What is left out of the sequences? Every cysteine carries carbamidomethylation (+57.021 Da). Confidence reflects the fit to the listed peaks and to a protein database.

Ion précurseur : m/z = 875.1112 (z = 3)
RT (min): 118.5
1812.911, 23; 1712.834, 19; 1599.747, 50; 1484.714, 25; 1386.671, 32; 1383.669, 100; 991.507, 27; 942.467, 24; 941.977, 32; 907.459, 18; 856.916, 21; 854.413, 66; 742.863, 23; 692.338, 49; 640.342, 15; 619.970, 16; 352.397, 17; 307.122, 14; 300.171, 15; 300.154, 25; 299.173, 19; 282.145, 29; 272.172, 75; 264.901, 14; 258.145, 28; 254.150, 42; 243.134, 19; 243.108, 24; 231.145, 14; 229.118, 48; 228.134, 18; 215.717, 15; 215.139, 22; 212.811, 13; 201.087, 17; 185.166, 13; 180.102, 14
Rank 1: ATVGGQQVAVIDTPGLFDTRFGMDK (0.90)
Modified residues: none
Formula: C115H183N31O37S
Monoisotopic mass: 2622.3112 Da
Error: +0.2 ppm
Share of listed intensity explained: 57%
Backbone bonds with an ion: 7 of 24
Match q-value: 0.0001
Ions assigned:
1812.911, 23 (?); 1712.834, 19 (y15); 1599.747, 50 (y14); 1484.714, 25 (y13); 1386.671, 32 (?); 1383.669, 100 (y12); 991.507, 27 (y18++); 942.467, 24 (?); 941.977, 32 (y17++); 907.459, 18 (?); 856.916, 21 (y15++); 854.413, 66 (y7); 742.863, 23 (y13++); 692.338, 49 (y12++); 640.342, 15 (?); 619.970, 16 (?); 352.397, 17 (?); 307.122, 14 (?); 300.171, 15 (?); 300.154, 25 (?); 299.173, 19 (int QVA); 282.145, 29 (?); 272.172, 75 (?); 264.901, 14 (?); 258.145, 28 (int TVG); 254.150, 42 (b3-H2O); 243.134, 19 (?); 243.108, 24 (int GGQ); 231.145, 14 (?); 229.118, 48 (int ID); 228.134, 18 (int QV); 215.717, 15 (?); 215.139, 22 (?); 212.811, 13 (?); 201.087, 17 (?); 185.166, 13 (?); 180.102, 14 (?)

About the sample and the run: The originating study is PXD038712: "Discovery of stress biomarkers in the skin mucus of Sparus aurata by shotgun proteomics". Sample: Sparus aurata. Conditions of this sample: material: skin mucus; treatment: hypoxia. The digestion used trypsin. The spectra were recorded on Q Exactive.